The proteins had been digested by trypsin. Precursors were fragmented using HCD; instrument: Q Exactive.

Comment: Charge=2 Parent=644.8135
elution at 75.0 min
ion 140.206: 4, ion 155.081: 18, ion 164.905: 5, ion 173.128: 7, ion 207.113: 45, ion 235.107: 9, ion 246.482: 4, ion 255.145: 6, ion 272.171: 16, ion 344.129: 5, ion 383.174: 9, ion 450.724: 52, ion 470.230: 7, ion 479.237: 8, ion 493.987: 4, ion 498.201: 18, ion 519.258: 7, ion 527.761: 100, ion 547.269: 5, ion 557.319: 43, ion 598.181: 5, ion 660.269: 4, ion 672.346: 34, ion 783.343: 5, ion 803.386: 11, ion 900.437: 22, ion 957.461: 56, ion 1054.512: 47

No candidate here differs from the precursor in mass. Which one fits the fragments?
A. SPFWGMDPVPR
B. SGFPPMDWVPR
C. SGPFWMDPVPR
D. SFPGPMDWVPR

Best fit: D

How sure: high, 99%
Labelled peaks:
ion	m/z
internal-PG	155.081
a2+	207.113
b2+	235.107
y2-NH3+	255.145
y2+	272.171
internal-PMD	344.129
internal-PGPM	383.174
y7++	450.724
y8-H2O++	470.230
y8++	479.237
internal-PGPMD	498.201
y9++	527.761
y4+	557.319
y5+	672.346
y6+	803.386
y7+	900.437
y8+	957.461
y9+	1054.512